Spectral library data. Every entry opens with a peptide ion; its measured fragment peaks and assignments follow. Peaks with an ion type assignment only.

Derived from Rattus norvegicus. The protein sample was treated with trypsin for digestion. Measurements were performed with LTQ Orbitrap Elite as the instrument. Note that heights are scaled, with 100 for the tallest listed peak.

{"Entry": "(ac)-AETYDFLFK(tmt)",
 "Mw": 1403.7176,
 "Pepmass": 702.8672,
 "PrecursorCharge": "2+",
 "peaks": [[523.344, 100, "y2"], [376.276, 61, "y1"], [230.170, 43, "cleaved tag"], [326.135, 34, "b3-H2O"], [636.430, 34, "y3"], [380.146, 32, "internal-TYD"], [243.098, 32, "b2"], [114.055, 32, "b1"], [120.081, 31, "imm. F"], [136.076, 26, "imm. Y"], [102.055, 26, "imm. E"], [344.147, 25, "b3"]]}
Conf.: 99%

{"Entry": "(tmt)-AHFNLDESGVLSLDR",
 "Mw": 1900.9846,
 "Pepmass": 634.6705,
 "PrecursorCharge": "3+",
 "peaks": [[438.266, 100, "b2"], [350.193, 89, "b4 2+"], [110.071, 87, "imm. H"], [120.081, 84, "imm. F"], [175.119, 58, "y1"], [603.347, 39, "y5"], [230.170, 36, "cleaved tag"], [464.248, 33, "b6 2+"], [846.468, 30, "y8"], [759.437, 30, "y7"], [1090.537, 27, "y10"], [975.512, 26, "y9"], [490.263, 25, "y4"], [585.335, 25, "b3"], [301.207, 24, "b1"], [219.637, 20, "b2 2+"], [699.379, 20, "b4"], [455.735, 18, "b6-NH3 2+"], [293.171, 17, "b3 2+"], [102.055, 17, "imm. E"], [410.272, 14, "a2"], [406.734, 11, "b5 2+"], [927.490, 10, "b6"], [201.123, 10, "internal-LS"], [273.119, 10, "y2-NH3"], [557.341, 9, "a3"], [262.119, 9, "internal-FN"]]}
Conf.: 99%